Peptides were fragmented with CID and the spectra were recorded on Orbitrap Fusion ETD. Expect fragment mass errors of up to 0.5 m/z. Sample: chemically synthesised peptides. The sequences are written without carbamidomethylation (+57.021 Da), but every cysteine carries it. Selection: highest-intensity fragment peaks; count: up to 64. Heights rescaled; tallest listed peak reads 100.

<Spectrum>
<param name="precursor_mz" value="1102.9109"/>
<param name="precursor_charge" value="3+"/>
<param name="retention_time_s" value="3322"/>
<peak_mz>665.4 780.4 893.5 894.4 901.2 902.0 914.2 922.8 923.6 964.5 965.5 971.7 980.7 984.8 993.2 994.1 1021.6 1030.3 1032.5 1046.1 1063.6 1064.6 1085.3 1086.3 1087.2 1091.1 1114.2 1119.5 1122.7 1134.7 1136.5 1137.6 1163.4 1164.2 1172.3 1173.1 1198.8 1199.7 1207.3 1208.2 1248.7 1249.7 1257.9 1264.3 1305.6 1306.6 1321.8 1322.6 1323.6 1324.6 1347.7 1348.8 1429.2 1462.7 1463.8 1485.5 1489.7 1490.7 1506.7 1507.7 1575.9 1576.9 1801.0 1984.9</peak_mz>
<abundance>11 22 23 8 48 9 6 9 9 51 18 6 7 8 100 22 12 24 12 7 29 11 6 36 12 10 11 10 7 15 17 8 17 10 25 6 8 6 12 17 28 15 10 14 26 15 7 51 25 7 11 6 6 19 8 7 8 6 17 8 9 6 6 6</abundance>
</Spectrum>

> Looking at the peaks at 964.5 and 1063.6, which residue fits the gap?
Gap of 99.1 observed, consistent with residue mass 99.1 for valine (V).

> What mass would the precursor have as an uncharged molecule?
Computed: 3305.711 Da. Method: (m/z − 1.00728) × 3.

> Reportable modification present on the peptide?
Modifications to report: none.

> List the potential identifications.
QELTAHLTNQWPSPGALDVNAVALDTLLYR
Assignment confidence: 99%

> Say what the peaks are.
y(5)	665.4
y(6)	780.4
y(7)	893.5
y(8)	964.5
y(9)	1063.6
y(10)	1134.7
y(11)	1248.7
y(12)	1347.7
y(13)	1462.7
y(14)	1575.9
y(17)	1801.0
y(17)^2+	901.2
y(19)	1984.9
y(19)^2+	993.2
y(20)^2+	1086.3
y(22)^2+	1207.3
y(23)^2+	1257.9
b(10)	1136.5
b(11)	1322.6
b(13)	1506.7
b(18)^2+	980.7
b(19)^2+	1030.3
b(21)^2+	1122.7
b(22)^2+	1172.3
b(24)^2+	1264.3
b(25)^2+	1321.8
b(27)^2+	1429.2
b(28)^2+	1485.5
b(10)-NH3	1119.5
b(11)-NH3	1305.6
b(13)-NH3	1489.7
b(23)-H2O^2+ or y(22)-NH3^2+	1198.8
y(8) iso1	965.5
y(9) iso1	1064.6
b(10) iso1	1137.6
y(11) iso1	1249.7
b(11)-NH3 iso1	1306.6
b(11) iso1	1323.6
y(12) iso1	1348.8
y(13) iso1	1463.8
b(13)-NH3 iso1	1490.7
b(13) iso1	1507.7
y(14) iso1	1576.9

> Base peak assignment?
It is y(19)^2+ at m/z 993.2: the last 19 residues (PSPGALDVNAVALDTLLYR), charge 2+.

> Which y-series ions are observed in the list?
y5, y6, y7, y8, y9, y10, y11, y12, y13, y14, y17, y19, y20, y22 and y23.

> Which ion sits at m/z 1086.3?
m/z 1086.3: y(20)^2+, the last 20 residues (WPSPGALDVNAVALDTLLYR), charge 2+.